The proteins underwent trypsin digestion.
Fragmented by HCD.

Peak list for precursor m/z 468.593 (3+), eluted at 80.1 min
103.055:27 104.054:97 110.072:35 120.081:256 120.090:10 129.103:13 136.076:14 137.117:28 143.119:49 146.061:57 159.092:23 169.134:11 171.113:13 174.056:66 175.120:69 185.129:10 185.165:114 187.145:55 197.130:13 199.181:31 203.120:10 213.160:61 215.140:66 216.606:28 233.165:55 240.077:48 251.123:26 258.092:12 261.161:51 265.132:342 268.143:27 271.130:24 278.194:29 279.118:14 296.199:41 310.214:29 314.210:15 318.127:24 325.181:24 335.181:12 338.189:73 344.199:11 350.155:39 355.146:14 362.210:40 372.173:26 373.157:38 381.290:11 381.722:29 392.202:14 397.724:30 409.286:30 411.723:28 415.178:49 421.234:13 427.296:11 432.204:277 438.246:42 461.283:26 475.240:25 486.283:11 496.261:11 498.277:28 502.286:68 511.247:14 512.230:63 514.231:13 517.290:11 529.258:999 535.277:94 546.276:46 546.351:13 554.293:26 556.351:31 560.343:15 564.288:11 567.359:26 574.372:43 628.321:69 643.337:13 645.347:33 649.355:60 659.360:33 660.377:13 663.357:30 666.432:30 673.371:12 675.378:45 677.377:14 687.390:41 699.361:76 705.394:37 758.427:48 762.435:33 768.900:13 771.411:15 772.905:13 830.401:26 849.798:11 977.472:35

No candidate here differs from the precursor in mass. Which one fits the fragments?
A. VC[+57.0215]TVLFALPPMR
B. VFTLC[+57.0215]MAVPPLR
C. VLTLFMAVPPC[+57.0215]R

VLTLFMAVPPC[+57.0215]R, listed as C. How many b and y ions match? 1 for A, 2 for B and 13 for C.

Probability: 0.99
Assignments: y(1) (175.120), y(3) (432.204), y(3)++ (216.606), y(4) (529.258), y(4)++ (265.132), y(5) (628.321), y(6) (699.361), y(7) (830.401), y(8) (977.472), b(2) (213.160), b(3) (314.210), b(4) (427.296), b(6) (705.394), y(2)-NH3 (318.127), y(3)-NH3 (415.178), y(4)-H2O (511.247), y(4)-NH3 (512.230), b(3)-H2O (296.199), b(4)-H2O (409.286), b(5)-H2O (556.351), b(6)-H2O (687.390), b(7)-H2O (758.427), a(2) (185.165), internal AV-CO (143.119), internal VP-CO (169.134), internal AV (171.113), internal LT-CO (187.145), internal VP (197.130), internal LT (215.140), internal LF-CO (233.165), internal FM-CO (251.123), internal PC[+57.0215] (258.092), internal LF (261.161), internal FM (279.118), internal TLF-H2O (344.199), internal FMA (350.155), internal PPC[+57.0215] (355.146), internal TLF (362.210), internal LFM (392.202), Imm-M (104.054), Imm-F (120.081)